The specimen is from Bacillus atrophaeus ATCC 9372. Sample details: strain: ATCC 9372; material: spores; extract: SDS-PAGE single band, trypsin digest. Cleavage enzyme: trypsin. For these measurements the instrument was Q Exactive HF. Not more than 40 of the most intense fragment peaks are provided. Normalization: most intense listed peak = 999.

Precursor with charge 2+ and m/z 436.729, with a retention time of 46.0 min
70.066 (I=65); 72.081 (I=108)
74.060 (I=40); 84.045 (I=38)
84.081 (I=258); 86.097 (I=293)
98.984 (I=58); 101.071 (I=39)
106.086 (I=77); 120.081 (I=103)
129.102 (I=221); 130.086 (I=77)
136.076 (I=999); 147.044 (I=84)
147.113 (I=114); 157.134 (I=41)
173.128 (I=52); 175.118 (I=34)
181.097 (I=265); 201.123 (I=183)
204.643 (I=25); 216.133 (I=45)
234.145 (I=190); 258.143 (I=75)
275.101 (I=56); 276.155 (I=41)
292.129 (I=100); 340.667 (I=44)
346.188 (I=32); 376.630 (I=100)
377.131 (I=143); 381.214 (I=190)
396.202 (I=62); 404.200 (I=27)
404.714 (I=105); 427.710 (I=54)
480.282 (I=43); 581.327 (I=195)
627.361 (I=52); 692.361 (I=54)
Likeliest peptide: YQTVFSK
Assignment confidence: 0.99
Elemental formula: C41H61N9O12
Calculated monoisotopic mass: 871.4440 Da
Explained intensity: 66%
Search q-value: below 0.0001
Protein match: S-adenosylmethionine:tRNA ribosyltransferase-isomerase (queA, A0ABM5LZB6)
Protein's organism: Bacillus atrophaeus
Neutral mass: 871.443 Da
Residues the ladder does not order: Y1-Q2
Annotation:
- 72.081: Imm-V
- 74.060: Imm-T
- 84.045: Imm-Q-NH3
- 84.081: Imm-K-NH3
- 101.071: Imm-Q
- 120.081: Imm-F
- 129.102: y1-H2O
- 130.086: y1-NH3
- 136.076: Imm-Y
- 147.113: y1
- 173.128: int(TV-CO)
- 201.123: int(TV)
- 216.133: y2-H2O
- 234.145: y2
- 275.101: b2-NH3
- 292.129: b2
- 346.188: y6-H2O^2+
- 381.214: y3
- 480.282: y4
- 581.327: y5
- 692.361: y6-NH3